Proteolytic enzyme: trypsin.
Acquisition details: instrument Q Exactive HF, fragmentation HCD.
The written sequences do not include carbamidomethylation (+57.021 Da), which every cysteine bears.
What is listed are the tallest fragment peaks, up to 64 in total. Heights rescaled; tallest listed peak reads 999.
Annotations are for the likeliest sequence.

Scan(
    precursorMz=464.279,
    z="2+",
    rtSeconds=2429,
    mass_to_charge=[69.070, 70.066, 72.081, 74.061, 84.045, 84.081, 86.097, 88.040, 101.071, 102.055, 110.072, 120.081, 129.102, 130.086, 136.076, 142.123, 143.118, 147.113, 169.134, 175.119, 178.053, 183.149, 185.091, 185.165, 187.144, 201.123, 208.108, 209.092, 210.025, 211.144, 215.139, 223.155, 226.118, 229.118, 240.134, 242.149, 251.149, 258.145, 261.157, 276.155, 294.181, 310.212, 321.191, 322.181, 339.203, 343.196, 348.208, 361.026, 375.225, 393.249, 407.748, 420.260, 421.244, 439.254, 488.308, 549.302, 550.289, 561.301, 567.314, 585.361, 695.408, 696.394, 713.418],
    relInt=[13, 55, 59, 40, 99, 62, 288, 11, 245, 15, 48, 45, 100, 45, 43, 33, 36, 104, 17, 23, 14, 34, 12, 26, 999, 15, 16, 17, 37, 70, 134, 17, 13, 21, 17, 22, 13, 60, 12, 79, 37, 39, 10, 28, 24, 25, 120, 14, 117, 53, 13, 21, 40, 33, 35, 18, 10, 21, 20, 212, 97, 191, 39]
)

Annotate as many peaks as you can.
147.113 [y1], 276.155 [y2], 375.225 [y3], 488.308 [y4], 585.361 [y5], 713.418 [y6], 215.139 [b2], 343.196 [b3], 129.102 [y1-H2O], 130.086 [y1-NH3], 258.145 [y2-H2O], 695.408 [y6-H2O], 696.394 [y6-NH3], 348.208 [y6-H2O(2+)], 74.061 [a1], 187.144 [a2], 183.149 [internal PI-CO], 201.123 [internal VE-CO], 211.144 [internal PI], 226.118 [internal QP], 229.118 [internal VE], 242.149 [internal IQ], 310.212 [internal PIV], 339.203 [internal IQP], 439.254 [internal PIVE], 70.066 [P immonium], 72.081 [V immonium], 84.045 [E-H2O immonium], 84.081 [K-NH3 immonium], 86.097 [L/I immonium], 101.071 [Q immonium], 102.055 [E immonium]

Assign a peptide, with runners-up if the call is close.
TIQPIVEK
Conf.: confident